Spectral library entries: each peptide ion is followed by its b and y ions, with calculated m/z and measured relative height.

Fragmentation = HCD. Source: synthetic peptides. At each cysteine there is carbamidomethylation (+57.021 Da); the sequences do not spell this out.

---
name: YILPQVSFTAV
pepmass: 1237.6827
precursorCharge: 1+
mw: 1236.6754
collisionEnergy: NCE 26
mzs: [277.155, 615.350, 714.419, 801.451, 848.451, 948.519, 961.535, 1049.567, 1120.604]
intensities: [4.4, 8.4, 31.1, 7.7, 100.0, 12.6, 28.1, 20.8, 11.7]
label: ["b2", "b5", "b6", "b7", "y8", "b8", "y9", "b9", "b10"]

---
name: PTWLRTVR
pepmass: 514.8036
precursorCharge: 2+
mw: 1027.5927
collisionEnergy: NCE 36
mzs: [175.119, 199.108, 274.187, 375.235, 385.187, 415.753, 466.277, 654.372, 755.420, 830.500, 854.488, 931.547]
intensities: [100.0, 28.3, 4.0, 14.8, 9.3, 16.3, 17.0, 8.2, 8.2, 4.1, 12.8, 3.9]
label: ["y1", "b2", "y2", "y3", "b3", "y6++", "y7++", "b5", "b6", "y6", "b7", "y7"]

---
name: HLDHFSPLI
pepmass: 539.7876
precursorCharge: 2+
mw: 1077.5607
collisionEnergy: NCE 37
mzs: [132.102, 245.186, 251.150, 252.122, 325.656, 342.239, 366.177, 369.172, 417.698, 429.271, 474.240, 503.236, 650.305, 737.337, 834.389, 947.473]
intensities: [15.5, 21.3, 27.1, 13.0, 21.4, 23.1, 39.2, 100.0, 73.9, 3.3, 2.2, 69.1, 18.4, 51.3, 2.1, 3.4]
label: ["y1", "y2", "b2", "b4++", "b5++", "y3", "b3", "b6++", "b7++", "y4", "b8++", "b4", "b5", "b6", "b7", "b8"]

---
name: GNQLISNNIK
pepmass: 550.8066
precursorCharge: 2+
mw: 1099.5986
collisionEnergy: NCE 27
mzs: [147.113, 172.072, 260.197, 300.130, 344.703, 374.240, 413.214, 465.274, 488.283, 522.296, 526.298, 575.315, 613.330, 688.399, 801.483, 841.416, 929.541, 954.500]
intensities: [6.9, 14.2, 2.7, 46.2, 3.3, 3.1, 22.6, 3.6, 9.8, 0.5, 5.7, 80.2, 0.9, 100.0, 48.8, 0.4, 8.1, 1.1]
label: ["y1", "b2", "y2", "b3", "y6++", "y3", "b4", "y8++", "y4", "y9++", "b5", "y5", "b6", "y6", "y7", "b8", "y8", "b9"]

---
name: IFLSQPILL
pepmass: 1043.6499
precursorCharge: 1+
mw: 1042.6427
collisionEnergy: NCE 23
mzs: [245.186, 261.160, 358.270, 374.244, 455.323, 461.276, 583.381, 589.334, 670.413, 686.387, 783.497, 799.471, 912.555, 930.566]
intensities: [2.7, 7.6, 0.4, 10.7, 100.0, 4.9, 11.3, 46.9, 7.6, 7.9, 6.4, 30.4, 42.0, 1.4]
label: ["y2", "b2", "y3", "b3", "y4", "b4", "y5", "b5", "y6", "b6", "y7", "b7", "b8", "y8"]

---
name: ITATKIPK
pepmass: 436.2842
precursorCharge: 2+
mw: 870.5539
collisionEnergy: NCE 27
mzs: [147.113, 215.139, 244.166, 286.176, 293.700, 329.218, 357.250, 379.742, 387.224, 485.345, 515.319, 586.392, 628.403, 657.429, 758.477]
intensities: [5.8, 51.0, 32.7, 0.9, 1.6, 16.6, 7.6, 68.8, 3.0, 5.1, 29.2, 20.4, 10.9, 100.0, 69.0]
label: ["y1", "b2", "y2", "b3", "y5++", "y6++", "y3", "y7++", "b4", "y4", "b5", "y5", "b6", "y6", "y7"]

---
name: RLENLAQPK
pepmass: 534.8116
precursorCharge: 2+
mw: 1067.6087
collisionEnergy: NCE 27
mzs: [147.113, 244.166, 270.192, 313.685, 349.203, 372.224, 399.235, 413.233, 443.261, 461.759, 513.278, 556.345, 626.362, 670.388, 697.399, 799.431, 825.458, 912.515]
intensities: [4.7, 100.0, 0.6, 3.0, 7.5, 2.5, 2.7, 1.2, 1.3, 0.9, 3.7, 0.6, 7.9, 1.7, 17.0, 0.5, 68.1, 1.0]
label: ["y1", "y2", "b2", "b5++", "b6++", "y3", "b3", "b7++", "y4", "b8++", "b4", "y5", "b5", "y6", "b6", "y7", "b7", "y8"]

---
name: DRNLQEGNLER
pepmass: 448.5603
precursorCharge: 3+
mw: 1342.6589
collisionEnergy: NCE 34
mzs: [175.119, 193.593, 209.126, 250.135, 266.148, 272.135, 304.162, 359.180, 378.685, 386.178, 417.246, 464.218, 499.262, 531.289, 588.310, 627.321, 717.353, 756.363, 813.385, 845.411, 927.428]
intensities: [42.1, 0.5, 0.5, 2.6, 0.6, 18.3, 27.7, 1.7, 0.6, 100.0, 30.8, 0.9, 63.6, 26.5, 75.2, 34.8, 63.1, 4.2, 4.9, 3.4, 3.0]
label: ["y1", "b3++", "y3++", "b4++", "y4++", "b2", "y2", "y6++", "b6++", "b3", "y3", "b8++", "b4", "y4", "y5", "b5", "y6", "b6", "b7", "y7", "b8"]

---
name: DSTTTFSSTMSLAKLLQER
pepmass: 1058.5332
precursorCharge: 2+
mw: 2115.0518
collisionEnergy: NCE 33
mzs: [175.119, 432.220, 545.304, 658.388, 732.398, 786.483, 805.932, 856.456, 857.520, 957.504, 970.604, 1057.636, 1188.677, 1289.725, 1376.757, 1463.789, 1610.857]
intensities: [49.3, 20.8, 15.2, 53.9, 16.4, 16.0, 23.5, 48.0, 59.0, 16.8, 48.5, 100.0, 52.2, 21.2, 47.3, 78.7, 48.4]
label: ["y1", "y3", "y4", "y5", "y13++", "y6", "y14++", "y15++", "y7", "y17++", "y8", "y9", "y10", "y11", "y12", "y13", "y14"]

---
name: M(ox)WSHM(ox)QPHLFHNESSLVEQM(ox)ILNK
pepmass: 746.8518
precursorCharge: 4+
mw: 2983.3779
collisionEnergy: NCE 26
mzs: [147.113, 261.156, 374.240, 381.713, 487.324, 495.768, 526.896, 552.310, 569.910, 598.921, 627.931, 634.359, 665.626, 698.649, 741.663, 762.418, 784.349, 833.361, 854.361, 884.428, 891.460, 941.393, 990.529, 997.935, 1047.470, 1111.991, 1249.538]
intensities: [31.1, 45.4, 16.5, 12.5, 10.4, 9.5, 12.9, 8.2, 73.4, 47.3, 85.2, 11.9, 35.9, 37.3, 8.8, 46.8, 37.6, 69.9, 12.5, 11.7, 100.0, 40.9, 65.5, 57.0, 44.1, 12.9, 12.8]
label: ["y1", "y2", "y3", "y6++", "y4", "y8++", "b12+++", "y9++", "b13+++", "b14+++", "b15+++", "y5", "b16+++", "b17+++", "b18+++", "y6", "b19+++", "b20+++", "b13++", "y22+++", "y7", "b15++", "y8", "b16++", "b17++", "b18++", "b20++"]

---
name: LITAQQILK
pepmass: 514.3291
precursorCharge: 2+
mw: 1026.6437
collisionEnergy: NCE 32
mzs: [147.113, 227.175, 260.197, 315.203, 328.223, 350.721, 373.281, 399.260, 401.245, 457.787, 501.340, 527.319, 629.398, 655.377, 700.435, 768.461, 801.483, 914.567]
intensities: [11.2, 30.2, 11.0, 0.8, 4.2, 1.1, 9.2, 0.5, 2.3, 1.0, 9.1, 1.2, 13.1, 9.1, 18.0, 1.2, 100.0, 6.5]
label: ["y1", "b2", "y2", "y5++", "b3", "y6++", "y3", "b4", "y7++", "y8++", "y4", "b5", "y5", "b6", "y6", "b7", "y7", "y8"]

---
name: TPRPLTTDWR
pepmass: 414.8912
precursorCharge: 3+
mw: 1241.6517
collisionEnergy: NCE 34
mzs: [175.119, 178.108, 199.108, 226.634, 283.176, 339.664, 355.209, 361.198, 452.262, 476.225, 522.783, 565.346, 571.309, 577.273, 666.393, 678.321, 888.457]
intensities: [19.0, 2.2, 3.1, 4.6, 20.3, 1.7, 9.9, 100.0, 2.2, 16.8, 3.8, 17.4, 22.2, 16.1, 4.1, 6.8, 4.0]
label: ["y1", "b3++", "b2", "b4++", "b5++", "y5++", "b3", "y2", "b4", "y3", "y8++", "b5", "y9++", "y4", "b6", "y5", "y7"]

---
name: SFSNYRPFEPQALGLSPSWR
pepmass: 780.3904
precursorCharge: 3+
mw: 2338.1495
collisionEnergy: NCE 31
mzs: [175.119, 235.108, 273.145, 316.661, 322.140, 361.198, 436.183, 448.230, 545.283, 564.759, 606.330, 613.285, 632.315, 677.315, 712.833, 745.399, 755.347, 769.375, 797.886, 802.421, 854.428, 870.963, 915.505, 952.494, 986.542, 999.468, 1009.516, 1053.032, 1114.600, 1128.511, 1211.653, 1225.564, 1353.622, 1424.659, 1584.817]
intensities: [8.2, 13.8, 3.3, 1.1, 2.8, 1.5, 0.8, 2.3, 28.0, 4.1, 7.2, 2.7, 35.1, 9.5, 14.0, 18.9, 10.6, 2.1, 2.7, 100.0, 0.8, 5.0, 33.9, 3.4, 28.4, 4.6, 6.5, 22.0, 4.2, 52.8, 7.1, 0.9, 4.7, 6.8, 1.1]
label: ["y1", "b2", "y4++", "y5++", "b3", "y2", "b4", "y3", "y4", "b9++", "y11++", "b10++", "y5", "b11++", "b12++", "y6", "b6", "b13++", "b14++", "y7", "b15++", "y15++", "y8", "y16++", "y9", "b8", "y17++", "y18++", "y10", "b9", "y11", "b10", "b11", "b12", "y14"]

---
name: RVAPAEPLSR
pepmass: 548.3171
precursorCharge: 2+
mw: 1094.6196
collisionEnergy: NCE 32
mzs: [175.119, 256.177, 262.151, 312.677, 327.214, 361.203, 385.214, 420.732, 472.288, 495.304, 624.346, 672.367, 769.420, 834.483, 840.457, 921.515, 939.526]
intensities: [42.9, 4.6, 4.7, 4.1, 7.4, 4.1, 4.5, 3.8, 72.8, 6.3, 100.0, 3.5, 27.6, 18.6, 25.3, 18.1, 37.7]
label: ["y1", "b2", "y2", "b6++", "b3", "b7++", "y7++", "y8++", "y4", "b5", "b6", "y6", "y7", "b8", "y8", "b9", "y9"]